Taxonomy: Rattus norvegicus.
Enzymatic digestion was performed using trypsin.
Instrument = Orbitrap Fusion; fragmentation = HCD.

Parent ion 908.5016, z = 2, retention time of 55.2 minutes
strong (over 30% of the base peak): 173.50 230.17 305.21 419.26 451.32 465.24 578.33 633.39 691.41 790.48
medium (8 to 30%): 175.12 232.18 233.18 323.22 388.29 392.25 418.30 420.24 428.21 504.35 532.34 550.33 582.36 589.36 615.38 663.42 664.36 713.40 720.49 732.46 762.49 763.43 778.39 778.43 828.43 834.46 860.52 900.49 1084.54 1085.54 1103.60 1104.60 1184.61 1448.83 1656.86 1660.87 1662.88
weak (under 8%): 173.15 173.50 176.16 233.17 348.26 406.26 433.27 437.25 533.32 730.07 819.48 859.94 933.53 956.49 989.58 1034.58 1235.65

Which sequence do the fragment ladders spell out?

With m/z 908.5016 and charge 2+, the precursor has a neutral mass of 1814.989 Da.

y ladder, read from the C-terminal end, beginning with water plus a proton (19.018):
y1 451.32: +432.30 = K(+304.21)
y2 582.36: +131.04 = M
y3 713.40: +131.04 = M
y4 828.43: +115.03 = D
y5 956.49: +128.06 = Q
y6 1084.54: +128.05 = Q
Mass difference, last y ion to MH+: 731.46 = a gap of unknown composition

Here is the b series, read from the N-terminus and starting from a proton (1.007):
b1 419.26: +418.25 = N with the terminal +304.21
b2 532.34: +113.08 = L/I
b3 633.39: +101.05 = T
b4 732.46: +99.07 = V
b5 860.52: +128.06 = Q
b7 1103.60: +243.08 = possibly D + Q, or E + N (order not shown)
Subtract the last b ion from the whole peptide (MH+, less water): 694.39 = a gap of unknown composition

The peptide comes out as (tmtpro)-NLTVQQDMMK(tmtpro), calculated mass 1814.988 Da. Caveat: nothing in these steps tells L from I.

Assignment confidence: high
Labelled peaks: y1 (451.32), y2 (582.36), y3 (713.40), y4 (828.43), y5 (956.49), y6 (1084.54), b1 (419.26), b2 (532.34), b3 (633.39), b4 (732.46), b5 (860.52), b7 (1103.60), b3-H2O (615.38), a2 (504.35), intact tag (305.21), y6 isotope (1085.54)